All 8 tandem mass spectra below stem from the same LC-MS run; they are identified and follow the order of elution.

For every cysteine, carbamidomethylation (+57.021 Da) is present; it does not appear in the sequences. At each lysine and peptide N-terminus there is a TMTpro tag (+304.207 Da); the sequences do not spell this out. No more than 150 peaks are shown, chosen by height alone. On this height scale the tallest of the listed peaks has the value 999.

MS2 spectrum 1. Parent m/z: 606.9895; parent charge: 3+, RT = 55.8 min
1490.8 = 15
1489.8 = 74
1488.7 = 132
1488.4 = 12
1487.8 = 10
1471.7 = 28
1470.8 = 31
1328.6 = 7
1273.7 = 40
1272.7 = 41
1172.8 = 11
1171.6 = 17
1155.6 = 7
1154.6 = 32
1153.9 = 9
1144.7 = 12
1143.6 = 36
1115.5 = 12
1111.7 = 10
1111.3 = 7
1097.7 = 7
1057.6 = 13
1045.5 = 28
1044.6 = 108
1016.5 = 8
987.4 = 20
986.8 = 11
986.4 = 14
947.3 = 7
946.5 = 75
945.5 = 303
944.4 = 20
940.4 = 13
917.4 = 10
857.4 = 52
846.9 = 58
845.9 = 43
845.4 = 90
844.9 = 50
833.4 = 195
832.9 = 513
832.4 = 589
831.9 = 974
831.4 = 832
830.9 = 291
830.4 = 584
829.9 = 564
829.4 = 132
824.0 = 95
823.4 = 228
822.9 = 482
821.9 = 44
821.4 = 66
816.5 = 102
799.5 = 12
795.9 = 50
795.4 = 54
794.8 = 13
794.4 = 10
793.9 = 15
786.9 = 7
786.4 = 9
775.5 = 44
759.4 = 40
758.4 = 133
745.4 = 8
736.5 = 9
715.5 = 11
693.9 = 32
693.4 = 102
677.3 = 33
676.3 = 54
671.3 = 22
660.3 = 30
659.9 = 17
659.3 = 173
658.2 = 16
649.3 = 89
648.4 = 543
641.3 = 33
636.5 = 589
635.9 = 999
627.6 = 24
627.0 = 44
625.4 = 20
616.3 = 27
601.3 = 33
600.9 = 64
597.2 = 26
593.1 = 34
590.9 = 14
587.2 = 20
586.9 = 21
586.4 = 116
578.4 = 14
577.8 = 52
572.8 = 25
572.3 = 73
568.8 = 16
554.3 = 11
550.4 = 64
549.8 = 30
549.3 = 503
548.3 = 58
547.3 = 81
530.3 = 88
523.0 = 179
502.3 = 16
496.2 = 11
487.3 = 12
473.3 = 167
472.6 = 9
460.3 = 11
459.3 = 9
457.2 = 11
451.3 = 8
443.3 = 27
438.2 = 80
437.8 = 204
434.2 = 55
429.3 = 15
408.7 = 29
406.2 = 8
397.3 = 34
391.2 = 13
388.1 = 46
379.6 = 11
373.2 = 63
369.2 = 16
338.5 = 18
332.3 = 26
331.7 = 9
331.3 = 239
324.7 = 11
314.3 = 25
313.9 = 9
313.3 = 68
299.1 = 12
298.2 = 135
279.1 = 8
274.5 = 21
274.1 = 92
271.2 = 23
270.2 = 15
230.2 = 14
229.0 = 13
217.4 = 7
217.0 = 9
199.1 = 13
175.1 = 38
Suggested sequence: EDVPAEVVESERR [99%]
Calculated monoisotopic mass: 1817.9444 Da
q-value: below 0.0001
Source protein: Elongation factor Ts (tsf, A0A291QGI1)
Precursor neutral mass: 1817.947 Da
Peaks accounted for:
175.1	y1
331.3	y2
547.3	y4
274.1	y4(2+)
676.3	y5
775.5	y6
388.1	y6(2+)
437.8	y7(2+)
586.4	y10(2+)
635.9	y11(2+)
693.4	y12(2+)
434.2	b1
549.3	b2
648.4	b3
816.5	b5
945.5	b6
473.3	b6(2+)
1044.6	b7
523.0	b7(2+)
1143.6	b8
572.3	b8(2+)
1272.7	b9
1488.7	b11
822.9	b12(2+)
313.3	y2-18
443.3	y3-17
530.3	y4-17
659.3	y5-17
758.4	y6-17
1154.6	y10-17
1470.8	b11-18
649.3	b3 M+1
759.4	y6-17 M+1
946.5	b6 M+1
1045.5	b7 M+1
1144.7	b8 M+1
1155.6	y10-17 M+1
1273.7	b9 M+1
1471.7	b11-18 M+1
1489.8	b11 M+1

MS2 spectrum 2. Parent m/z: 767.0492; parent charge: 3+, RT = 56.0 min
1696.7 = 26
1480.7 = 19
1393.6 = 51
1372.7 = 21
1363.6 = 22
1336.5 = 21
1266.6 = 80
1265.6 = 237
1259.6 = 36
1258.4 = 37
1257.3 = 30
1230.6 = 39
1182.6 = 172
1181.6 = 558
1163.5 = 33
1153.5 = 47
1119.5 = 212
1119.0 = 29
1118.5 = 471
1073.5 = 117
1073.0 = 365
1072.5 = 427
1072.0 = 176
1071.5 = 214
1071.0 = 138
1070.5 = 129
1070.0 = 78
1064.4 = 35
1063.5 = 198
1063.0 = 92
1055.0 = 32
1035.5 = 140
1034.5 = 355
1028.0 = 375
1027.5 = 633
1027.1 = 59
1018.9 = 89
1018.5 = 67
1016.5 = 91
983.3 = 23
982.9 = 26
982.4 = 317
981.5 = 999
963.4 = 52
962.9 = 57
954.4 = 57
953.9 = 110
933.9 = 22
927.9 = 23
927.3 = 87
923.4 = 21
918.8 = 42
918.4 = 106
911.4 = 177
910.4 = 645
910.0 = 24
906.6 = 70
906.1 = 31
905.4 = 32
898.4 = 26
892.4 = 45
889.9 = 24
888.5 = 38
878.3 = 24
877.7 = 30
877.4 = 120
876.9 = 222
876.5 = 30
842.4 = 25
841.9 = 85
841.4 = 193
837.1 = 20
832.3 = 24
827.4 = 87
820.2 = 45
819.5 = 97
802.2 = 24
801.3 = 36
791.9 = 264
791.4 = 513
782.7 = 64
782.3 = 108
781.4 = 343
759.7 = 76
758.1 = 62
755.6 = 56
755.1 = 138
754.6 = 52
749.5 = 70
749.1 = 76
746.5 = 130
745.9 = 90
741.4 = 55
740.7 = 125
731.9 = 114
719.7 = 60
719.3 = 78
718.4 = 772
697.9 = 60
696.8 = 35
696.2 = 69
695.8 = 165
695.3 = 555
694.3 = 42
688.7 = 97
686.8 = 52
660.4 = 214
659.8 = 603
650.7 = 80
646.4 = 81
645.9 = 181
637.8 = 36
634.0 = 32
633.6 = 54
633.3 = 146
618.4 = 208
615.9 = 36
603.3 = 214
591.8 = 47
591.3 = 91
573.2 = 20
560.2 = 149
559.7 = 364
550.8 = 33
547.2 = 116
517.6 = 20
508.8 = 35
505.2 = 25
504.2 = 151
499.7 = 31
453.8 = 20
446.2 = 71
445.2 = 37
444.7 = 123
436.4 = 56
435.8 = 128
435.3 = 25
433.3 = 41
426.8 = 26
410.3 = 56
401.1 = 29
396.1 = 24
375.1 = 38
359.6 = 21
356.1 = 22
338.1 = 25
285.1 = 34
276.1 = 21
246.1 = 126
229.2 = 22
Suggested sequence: GAAVDTSQFHAEYATAEAR [99%]
Calculated monoisotopic mass: 2298.1201 Da
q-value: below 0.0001
Source protein: Pigment protein (KY5_8117, A0A291QNQ0)
Precursor neutral mass: 2298.126 Da
Peaks accounted for:
246.1	y2
375.1	y3
446.2	y4
547.2	y5
618.4	y6
781.4	y7
910.4	y8
981.5	y9
1118.5	y10
559.7	y10(2+)
1265.6	y11
633.3	y11(2+)
1393.6	y12
1480.7	y13
740.7	y13(2+)
791.4	y14(2+)
1696.7	y15
898.4	y16(2+)
933.9	y17(2+)
433.3	b2
504.2	b3
603.3	b4
718.4	b5
819.5	b6
1034.5	b8
1181.6	b9
591.3	b9(2+)
659.8	b10(2+)
695.3	b11(2+)
841.4	b13(2+)
876.9	b14(2+)
927.3	b15(2+)
1027.5	b17(2+)
1063.0	b18(2+)
892.4	y8-18
731.9	y13-18(2+)
1016.5	b8-18
953.9	b16-18(2+)
505.2	b3 M+1
719.3	b5 M+1
782.3	y7 M+1
911.4	y8 M+1
982.4	y9 M+1
1035.5	b8 M+1
1182.6	b9 M+1
1266.6	y11 M+1

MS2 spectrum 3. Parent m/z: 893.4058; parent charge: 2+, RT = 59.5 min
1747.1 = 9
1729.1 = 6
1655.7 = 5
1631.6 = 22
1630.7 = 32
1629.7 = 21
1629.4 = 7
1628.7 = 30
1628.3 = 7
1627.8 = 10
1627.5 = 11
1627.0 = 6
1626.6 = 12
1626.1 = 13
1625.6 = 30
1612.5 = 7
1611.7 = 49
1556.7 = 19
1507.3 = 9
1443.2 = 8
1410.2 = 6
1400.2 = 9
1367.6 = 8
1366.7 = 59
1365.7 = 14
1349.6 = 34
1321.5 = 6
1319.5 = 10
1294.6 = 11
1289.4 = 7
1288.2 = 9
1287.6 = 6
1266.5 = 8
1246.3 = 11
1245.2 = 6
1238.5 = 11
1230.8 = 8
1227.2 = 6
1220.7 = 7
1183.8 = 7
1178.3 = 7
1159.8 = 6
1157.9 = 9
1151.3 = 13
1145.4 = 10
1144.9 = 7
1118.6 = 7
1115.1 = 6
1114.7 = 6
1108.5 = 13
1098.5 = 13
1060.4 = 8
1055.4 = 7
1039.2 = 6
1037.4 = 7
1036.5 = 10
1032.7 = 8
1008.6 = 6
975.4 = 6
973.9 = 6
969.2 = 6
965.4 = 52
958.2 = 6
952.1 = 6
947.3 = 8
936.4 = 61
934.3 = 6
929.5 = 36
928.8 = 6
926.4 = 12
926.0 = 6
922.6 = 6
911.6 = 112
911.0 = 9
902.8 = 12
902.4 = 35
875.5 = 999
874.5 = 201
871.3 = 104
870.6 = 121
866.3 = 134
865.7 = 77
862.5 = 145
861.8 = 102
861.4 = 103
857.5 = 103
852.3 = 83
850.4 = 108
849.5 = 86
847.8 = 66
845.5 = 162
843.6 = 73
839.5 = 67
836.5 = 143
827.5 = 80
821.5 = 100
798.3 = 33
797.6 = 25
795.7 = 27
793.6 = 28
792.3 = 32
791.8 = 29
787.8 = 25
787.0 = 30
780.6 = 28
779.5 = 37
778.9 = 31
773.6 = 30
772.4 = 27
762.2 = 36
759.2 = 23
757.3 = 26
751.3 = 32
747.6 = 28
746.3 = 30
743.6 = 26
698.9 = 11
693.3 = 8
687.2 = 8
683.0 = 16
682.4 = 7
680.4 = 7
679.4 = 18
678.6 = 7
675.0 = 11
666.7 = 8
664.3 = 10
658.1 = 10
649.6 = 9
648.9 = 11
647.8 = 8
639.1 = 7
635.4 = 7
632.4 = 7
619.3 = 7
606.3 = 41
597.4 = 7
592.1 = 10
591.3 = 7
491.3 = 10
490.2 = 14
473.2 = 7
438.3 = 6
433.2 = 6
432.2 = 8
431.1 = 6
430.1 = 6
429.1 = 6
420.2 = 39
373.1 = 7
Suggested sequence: DQSADDTAWAMDR [90%]
Calculated monoisotopic mass: 1784.7960 Da
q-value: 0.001
Source protein: Anthranilate phosphoribosyltransferase (trpD, A0A291Q5S6)
Precursor neutral mass: 1784.797 Da
Peaks accounted for:
850.4	y7
965.4	y8
1366.7	y12
420.2	b1
821.5	b5
936.4	b6
1611.7	b12
1349.6	y12-17
1367.6	y12 M+1
1612.5	b12 M+1

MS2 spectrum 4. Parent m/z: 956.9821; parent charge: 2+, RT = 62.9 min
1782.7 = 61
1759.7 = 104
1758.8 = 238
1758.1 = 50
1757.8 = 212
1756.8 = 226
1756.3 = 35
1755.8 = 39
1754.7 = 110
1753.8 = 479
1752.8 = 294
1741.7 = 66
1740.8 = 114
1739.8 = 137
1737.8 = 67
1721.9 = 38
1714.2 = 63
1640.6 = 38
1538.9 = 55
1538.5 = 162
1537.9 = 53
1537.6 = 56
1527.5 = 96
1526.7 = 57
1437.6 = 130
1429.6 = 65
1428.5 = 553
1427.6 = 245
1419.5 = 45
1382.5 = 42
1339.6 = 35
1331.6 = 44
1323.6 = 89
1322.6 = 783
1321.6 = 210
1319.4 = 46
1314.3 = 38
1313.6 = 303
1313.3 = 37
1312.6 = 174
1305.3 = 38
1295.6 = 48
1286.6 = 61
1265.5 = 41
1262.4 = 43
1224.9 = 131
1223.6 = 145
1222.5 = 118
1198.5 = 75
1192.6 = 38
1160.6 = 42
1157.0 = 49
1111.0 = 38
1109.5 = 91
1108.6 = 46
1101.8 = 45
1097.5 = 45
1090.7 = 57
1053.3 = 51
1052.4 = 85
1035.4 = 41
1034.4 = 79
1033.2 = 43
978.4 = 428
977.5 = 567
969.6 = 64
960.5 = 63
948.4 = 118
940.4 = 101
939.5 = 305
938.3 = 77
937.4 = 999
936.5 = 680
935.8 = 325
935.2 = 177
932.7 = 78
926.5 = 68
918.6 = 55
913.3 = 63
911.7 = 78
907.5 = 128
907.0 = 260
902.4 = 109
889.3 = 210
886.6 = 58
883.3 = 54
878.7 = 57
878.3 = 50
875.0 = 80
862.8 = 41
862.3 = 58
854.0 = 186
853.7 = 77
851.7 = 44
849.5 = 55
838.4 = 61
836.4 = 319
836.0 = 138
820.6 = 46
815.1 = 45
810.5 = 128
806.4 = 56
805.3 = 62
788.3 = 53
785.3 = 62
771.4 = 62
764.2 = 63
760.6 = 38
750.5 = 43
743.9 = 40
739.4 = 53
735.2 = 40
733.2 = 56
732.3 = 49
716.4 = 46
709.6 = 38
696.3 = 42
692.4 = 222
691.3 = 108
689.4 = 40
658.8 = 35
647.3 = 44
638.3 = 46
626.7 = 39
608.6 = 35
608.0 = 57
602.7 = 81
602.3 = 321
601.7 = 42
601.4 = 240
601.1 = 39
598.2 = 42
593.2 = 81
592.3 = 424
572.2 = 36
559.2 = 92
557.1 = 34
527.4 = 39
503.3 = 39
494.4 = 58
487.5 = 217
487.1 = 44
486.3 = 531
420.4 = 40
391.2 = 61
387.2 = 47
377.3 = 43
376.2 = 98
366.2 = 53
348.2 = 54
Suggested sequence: ATDVNGDGYDDVLVR [99%]
Calculated monoisotopic mass: 1911.9499 Da
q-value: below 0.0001
Source protein: Integrin-like protein (KY5_4226c, A0A291QCP1)
Precursor neutral mass: 1911.950 Da
Peaks accounted for:
486.3	y4
601.4	y5
716.4	y6
936.5	y8
1222.5	y11
1321.6	y12
376.2	b1
592.3	b3
691.3	b4
805.3	b5
977.5	b7
1312.6	b10
1427.6	b11
1526.7	b12
788.3	b5-17
960.5	b7-17
1295.6	b10-17
1721.9	b14-17
348.2	a1
593.2	b3 M+1
978.4	b7 M+1

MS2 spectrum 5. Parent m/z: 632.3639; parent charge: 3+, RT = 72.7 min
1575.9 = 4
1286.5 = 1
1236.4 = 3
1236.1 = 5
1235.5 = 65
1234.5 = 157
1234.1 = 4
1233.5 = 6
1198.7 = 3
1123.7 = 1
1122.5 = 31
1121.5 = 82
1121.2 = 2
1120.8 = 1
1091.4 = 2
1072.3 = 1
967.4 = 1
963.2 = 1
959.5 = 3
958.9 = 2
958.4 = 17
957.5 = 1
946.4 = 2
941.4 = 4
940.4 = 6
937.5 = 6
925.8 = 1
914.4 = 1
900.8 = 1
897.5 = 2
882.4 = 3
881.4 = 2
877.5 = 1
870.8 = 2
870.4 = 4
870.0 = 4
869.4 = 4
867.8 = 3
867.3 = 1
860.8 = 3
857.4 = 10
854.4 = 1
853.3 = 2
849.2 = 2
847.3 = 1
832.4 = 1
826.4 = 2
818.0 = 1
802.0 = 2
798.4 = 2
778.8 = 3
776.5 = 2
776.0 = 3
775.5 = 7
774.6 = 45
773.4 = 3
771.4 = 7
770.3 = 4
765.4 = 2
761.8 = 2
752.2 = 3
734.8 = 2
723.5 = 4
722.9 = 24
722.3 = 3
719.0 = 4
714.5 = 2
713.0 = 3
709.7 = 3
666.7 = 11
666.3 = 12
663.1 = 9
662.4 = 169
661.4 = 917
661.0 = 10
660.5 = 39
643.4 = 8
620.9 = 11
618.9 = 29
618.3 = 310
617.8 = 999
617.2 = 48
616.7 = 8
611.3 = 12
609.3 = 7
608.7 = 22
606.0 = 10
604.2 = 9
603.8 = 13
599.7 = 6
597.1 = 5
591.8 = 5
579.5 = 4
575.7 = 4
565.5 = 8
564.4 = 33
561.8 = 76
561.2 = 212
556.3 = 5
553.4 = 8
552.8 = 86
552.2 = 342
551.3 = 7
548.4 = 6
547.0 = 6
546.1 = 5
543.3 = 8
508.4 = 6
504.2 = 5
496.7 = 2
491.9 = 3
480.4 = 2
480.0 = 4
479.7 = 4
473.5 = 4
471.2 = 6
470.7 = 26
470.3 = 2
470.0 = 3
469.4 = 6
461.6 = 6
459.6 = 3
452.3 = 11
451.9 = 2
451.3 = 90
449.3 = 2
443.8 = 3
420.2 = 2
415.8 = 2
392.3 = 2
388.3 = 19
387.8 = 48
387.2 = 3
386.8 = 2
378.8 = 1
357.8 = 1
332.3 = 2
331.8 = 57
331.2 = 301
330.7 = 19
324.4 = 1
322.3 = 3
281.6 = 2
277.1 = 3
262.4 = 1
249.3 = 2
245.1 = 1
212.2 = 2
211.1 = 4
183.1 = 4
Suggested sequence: SYGGTSTYIPLK [90%]
Calculated monoisotopic mass: 1894.0697 Da
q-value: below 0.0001
Source protein: Protein translocase subunit SecY (secY, A0ABY3WGJ3)
Precursor neutral mass: 1894.070 Da
Peaks accounted for:
451.3	y1
564.4	y2
661.4	y3
331.2	y3(2+)
774.6	y4
387.8	y4(2+)
1121.5	b8
561.2	b8(2+)
1234.5	b9
617.8	b9(2+)
722.9	b11(2+)
470.7	b7-18(2+)
552.2	b8-18(2+)
608.7	b9-18(2+)
565.5	y2 M+1
662.4	y3 M+1
775.5	y4 M+1
1122.5	b8 M+1
1235.5	b9 M+1

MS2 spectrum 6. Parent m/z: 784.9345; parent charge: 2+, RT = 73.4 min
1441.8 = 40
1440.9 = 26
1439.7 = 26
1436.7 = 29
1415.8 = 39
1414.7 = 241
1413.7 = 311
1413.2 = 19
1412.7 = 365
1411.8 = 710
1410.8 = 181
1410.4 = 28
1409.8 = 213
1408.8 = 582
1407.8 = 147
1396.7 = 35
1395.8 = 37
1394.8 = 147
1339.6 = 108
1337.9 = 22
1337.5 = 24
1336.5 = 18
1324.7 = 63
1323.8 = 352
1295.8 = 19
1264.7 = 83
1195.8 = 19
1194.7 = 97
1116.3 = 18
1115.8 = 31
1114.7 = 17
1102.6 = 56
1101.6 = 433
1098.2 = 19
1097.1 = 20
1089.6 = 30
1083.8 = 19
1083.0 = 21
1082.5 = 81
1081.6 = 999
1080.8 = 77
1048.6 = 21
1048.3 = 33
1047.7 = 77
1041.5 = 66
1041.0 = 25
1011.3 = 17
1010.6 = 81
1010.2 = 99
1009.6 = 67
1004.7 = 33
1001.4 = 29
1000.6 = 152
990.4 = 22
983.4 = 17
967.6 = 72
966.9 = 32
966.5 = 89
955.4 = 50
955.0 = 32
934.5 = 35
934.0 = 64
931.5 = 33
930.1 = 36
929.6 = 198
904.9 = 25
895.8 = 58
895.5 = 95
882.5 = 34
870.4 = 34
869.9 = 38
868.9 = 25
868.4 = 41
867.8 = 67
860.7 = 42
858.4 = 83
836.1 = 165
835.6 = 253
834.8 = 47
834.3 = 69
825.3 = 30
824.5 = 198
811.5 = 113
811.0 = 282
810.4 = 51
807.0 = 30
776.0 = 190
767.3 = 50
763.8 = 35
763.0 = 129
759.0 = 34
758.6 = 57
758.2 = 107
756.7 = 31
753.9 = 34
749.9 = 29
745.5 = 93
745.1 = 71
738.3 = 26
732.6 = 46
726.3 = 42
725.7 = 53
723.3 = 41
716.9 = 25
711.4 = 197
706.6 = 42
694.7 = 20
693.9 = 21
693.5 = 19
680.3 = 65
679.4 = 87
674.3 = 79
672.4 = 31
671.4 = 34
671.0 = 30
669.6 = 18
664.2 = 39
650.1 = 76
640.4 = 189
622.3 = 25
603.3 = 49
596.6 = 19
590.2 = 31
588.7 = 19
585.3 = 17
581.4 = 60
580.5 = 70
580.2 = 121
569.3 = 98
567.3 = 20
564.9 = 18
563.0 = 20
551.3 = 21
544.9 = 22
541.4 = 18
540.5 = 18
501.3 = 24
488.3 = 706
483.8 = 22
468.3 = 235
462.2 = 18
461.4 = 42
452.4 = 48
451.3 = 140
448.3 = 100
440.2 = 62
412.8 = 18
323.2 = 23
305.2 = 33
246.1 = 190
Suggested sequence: YTAALAADIEAR [99%]
Calculated monoisotopic mass: 1567.8531 Da
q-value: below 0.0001
Source protein: Leucine--tRNA ligase (leuS, A0A291Q861)
Precursor neutral mass: 1567.854 Da
Peaks accounted for:
246.1	y2
488.3	y4
603.3	y5
745.5	y7
858.4	y8
929.6	y9
1000.6	y10
1101.6	y11
468.3	b1
569.3	b2
640.4	b3
711.4	b4
824.5	b5
895.5	b6
966.5	b7
1081.6	b8
1194.7	b9
1323.8	b10
1394.8	b11
622.3	b3-18
440.2	a1
541.4	a2
776.0	parent-18(2+)
1001.4	y10 M+1
1082.5	b8 M+1
1102.6	y11 M+1
1195.8	b9 M+1
1324.7	b10 M+1
1395.8	b11 M+1

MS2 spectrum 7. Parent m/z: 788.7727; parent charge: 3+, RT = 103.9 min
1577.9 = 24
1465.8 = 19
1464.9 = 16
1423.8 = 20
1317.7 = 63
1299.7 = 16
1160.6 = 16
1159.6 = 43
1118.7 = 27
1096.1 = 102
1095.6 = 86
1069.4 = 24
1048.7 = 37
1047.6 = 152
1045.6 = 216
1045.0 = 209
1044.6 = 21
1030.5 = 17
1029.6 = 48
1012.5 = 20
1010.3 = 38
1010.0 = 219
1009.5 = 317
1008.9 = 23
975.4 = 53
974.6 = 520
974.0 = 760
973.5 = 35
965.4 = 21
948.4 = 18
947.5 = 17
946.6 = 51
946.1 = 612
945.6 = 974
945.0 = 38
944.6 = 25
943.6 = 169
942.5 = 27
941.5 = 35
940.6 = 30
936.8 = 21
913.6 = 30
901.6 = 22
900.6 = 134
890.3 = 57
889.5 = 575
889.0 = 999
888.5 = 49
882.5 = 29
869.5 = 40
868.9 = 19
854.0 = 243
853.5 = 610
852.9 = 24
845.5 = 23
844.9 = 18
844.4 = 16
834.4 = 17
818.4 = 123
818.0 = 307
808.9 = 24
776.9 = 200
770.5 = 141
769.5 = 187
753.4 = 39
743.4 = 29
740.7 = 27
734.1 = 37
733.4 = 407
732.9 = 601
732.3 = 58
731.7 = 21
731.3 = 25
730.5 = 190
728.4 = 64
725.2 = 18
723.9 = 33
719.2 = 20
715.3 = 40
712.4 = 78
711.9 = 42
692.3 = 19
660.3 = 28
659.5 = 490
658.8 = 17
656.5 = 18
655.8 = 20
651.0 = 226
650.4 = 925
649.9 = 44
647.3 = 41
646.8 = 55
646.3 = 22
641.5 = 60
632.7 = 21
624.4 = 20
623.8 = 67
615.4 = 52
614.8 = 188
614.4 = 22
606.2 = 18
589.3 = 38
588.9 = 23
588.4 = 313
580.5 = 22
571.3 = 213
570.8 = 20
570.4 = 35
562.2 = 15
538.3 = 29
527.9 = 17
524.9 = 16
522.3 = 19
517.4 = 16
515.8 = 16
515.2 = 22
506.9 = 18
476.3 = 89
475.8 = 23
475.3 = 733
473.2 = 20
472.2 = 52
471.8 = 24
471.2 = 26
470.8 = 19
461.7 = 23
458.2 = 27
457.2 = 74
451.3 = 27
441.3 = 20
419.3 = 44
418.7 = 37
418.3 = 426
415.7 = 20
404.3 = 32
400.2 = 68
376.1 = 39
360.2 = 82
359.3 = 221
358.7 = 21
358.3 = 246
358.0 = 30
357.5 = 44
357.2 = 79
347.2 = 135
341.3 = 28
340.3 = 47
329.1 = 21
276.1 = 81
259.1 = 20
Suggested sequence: VLDTPISESAFIGAAIGAATR [99%]
Calculated monoisotopic mass: 2363.3021 Da
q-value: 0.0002
Source protein: Acetoin dehydrogenase E1 component beta-subunit (KY5_1918c, A0A291Q603)
Precursor neutral mass: 2363.296 Da
Peaks accounted for:
276.1	y2
347.2	y3
418.3	y4
475.3	y5
588.4	y6
730.5	y8
900.6	y10
1047.6	y11
1118.7	y12
404.3	b1
517.4	b2
733.4	b4
943.6	b6
1159.6	b8
1317.7	b10
732.9	b11(2+)
1577.9	b12
818.0	b13(2+)
853.5	b14(2+)
889.0	b15(2+)
945.6	b16(2+)
974.0	b17(2+)
1009.5	b18(2+)
1045.0	b19(2+)
1095.6	b20(2+)
400.2	y4-18
457.2	y5-18
571.3	y6-17
769.5	y9-18
614.4	b3-18
650.4	b10-18(2+)
659.5	y7 or b10(2+)
731.3	y8 M+1
901.6	y10 M+1
944.6	b6 M+1
1048.7	y11 M+1
1160.6	b8 M+1

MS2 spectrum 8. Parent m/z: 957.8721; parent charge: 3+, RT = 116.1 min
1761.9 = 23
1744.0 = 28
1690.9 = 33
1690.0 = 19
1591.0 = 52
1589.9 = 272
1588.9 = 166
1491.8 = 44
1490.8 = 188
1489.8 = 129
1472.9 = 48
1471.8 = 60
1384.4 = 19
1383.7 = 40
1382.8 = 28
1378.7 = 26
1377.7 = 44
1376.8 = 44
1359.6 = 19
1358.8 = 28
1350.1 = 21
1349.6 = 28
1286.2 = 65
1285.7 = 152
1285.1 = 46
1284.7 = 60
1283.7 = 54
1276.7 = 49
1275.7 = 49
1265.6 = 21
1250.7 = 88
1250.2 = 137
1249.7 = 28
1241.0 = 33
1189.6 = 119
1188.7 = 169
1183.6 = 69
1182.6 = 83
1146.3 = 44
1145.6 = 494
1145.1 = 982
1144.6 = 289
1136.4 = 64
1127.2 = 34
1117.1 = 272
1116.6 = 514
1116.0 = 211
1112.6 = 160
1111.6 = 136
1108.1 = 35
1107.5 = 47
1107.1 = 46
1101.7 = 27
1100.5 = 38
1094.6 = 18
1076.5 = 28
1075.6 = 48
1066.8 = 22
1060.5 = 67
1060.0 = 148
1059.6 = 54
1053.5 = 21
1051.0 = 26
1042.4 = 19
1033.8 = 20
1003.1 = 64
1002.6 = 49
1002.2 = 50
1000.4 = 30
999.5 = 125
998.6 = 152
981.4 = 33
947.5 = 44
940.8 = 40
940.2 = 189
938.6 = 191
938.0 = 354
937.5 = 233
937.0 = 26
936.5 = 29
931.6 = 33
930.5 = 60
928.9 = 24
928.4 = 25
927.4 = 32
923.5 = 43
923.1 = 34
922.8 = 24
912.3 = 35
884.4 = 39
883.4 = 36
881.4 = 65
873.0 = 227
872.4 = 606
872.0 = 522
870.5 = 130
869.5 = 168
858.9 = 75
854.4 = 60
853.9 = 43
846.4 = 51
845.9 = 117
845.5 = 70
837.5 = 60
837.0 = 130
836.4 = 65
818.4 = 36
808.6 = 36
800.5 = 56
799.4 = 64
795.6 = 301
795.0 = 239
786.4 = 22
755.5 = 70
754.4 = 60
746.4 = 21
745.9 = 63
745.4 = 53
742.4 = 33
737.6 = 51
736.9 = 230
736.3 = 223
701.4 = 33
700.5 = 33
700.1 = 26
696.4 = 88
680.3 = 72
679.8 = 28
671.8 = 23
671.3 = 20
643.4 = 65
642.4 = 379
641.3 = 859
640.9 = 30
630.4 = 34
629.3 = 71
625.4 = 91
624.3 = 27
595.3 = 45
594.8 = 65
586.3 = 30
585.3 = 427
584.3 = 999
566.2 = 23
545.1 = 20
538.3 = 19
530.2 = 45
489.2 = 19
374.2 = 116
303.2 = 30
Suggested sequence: ALESLEQLSTLVTAIEDLGPIAQR [99%]
Calculated monoisotopic mass: 2870.5925 Da
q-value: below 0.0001
Source protein: HTH tetR-type domain-containing protein (KY5_5530, A0A291QG61)
Precursor neutral mass: 2870.594 Da
Peaks accounted for:
303.2	y2
374.2	y3
584.3	y5
641.3	y6
754.4	y7
869.5	y8
998.6	y9
1111.6	y10
1182.6	y11
1283.7	y12
1382.8	y13
489.2	b2
818.4	b5
947.5	b6
1075.6	b7
1188.7	b8
1275.7	b9
1376.8	b10
1489.8	b11
1588.9	b12
795.0	b12(2+)
1690.0	b13
845.9	b13(2+)
938.0	b15(2+)
1060.0	b17(2+)
1116.6	b18(2+)
1145.1	b19(2+)
1250.2	b21(2+)
1285.7	b22(2+)
736.3	y7-18
872.0	b14-18(2+)
585.3	y5 M+1
1076.5	b7 M+1
1183.6	y11 M+1
1189.6	b8 M+1
1377.7	b10 M+1

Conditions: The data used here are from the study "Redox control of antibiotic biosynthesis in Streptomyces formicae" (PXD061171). The sample material stems from Streptomyces formicae. Experimental condition: material: whole-cell biomass; medium: SFM agar; time: 5 days growth. Protein cleavage by trypsin. The peptide ions were fragmented by CID; the mass spectrometer was Orbitrap Eclipse. The fragment scans are low resolution (about ±0.5 m/z).